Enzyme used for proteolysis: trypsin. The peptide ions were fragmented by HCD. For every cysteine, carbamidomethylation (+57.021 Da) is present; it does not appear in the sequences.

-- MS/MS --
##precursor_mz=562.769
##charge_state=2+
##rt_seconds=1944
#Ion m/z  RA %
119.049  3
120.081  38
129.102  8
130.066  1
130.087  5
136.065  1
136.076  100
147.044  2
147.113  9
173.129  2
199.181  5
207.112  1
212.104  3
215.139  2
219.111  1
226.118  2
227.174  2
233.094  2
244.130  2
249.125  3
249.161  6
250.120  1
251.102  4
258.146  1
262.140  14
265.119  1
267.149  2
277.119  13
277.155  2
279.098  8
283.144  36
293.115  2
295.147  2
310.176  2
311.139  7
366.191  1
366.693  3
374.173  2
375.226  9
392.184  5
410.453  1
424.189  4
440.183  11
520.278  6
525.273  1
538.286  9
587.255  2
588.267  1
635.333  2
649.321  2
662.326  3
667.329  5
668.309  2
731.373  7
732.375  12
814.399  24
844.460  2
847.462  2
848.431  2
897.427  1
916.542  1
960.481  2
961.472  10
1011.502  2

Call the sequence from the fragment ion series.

The precursor m/z of 562.769 at charge 2+ translates to a neutral mass of 1123.523 Da.

y ladder (C-terminus first), start = water + proton (19.018):
y1 147.113: +128.095 = K
y2 262.140: +115.027 = D
y3 375.226: +113.086 = L/I
y4 538.286: +163.060 = Y
y5 667.329: +129.043 = E
y6 814.399: +147.070 = F
y7 961.472: +147.073 = F
Going from the last y ion to the whole peptide (MH+): 163.06 = Y

The b series goes from the N-terminus, and its starting value is a proton (1.007):
b2 311.139: +310.132 = possibly F + Y
b4 587.255: +276.116 = possibly E + F

The sequence assigned to this spectrum is YFFEYIDK, and its computed mass is 1123.523 Da. The steps do not tell L from I, so the letters chosen there are not shown by the ladders.

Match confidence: confident
Peak identities: 120.08 [F immonium], 129.10 [y1-H2O], 130.09 [y1-NH3], 136.08 [Y immonium], 147.11 [y1], 244.13 [y2-H2O], 249.13 [internal FE-CO], 249.16 [internal YI-CO], 262.14 [y2], 265.12 [internal EY-CO], 267.15 [internal FF-CO], 277.12 [internal FE], 277.16 [internal YI], 283.14 [a2], 293.12 [internal EY], 295.15 [internal FF], 311.14 [b2], 375.23 [y3], 392.18 [internal YID], 424.19 [internal FFE], 440.18 [internal FEY], 520.28 [y4-H2O], 538.29 [y4], 587.26 [b4], 649.32 [y5-H2O], 667.33 [y5], 814.40 [y6], 961.47 [y7]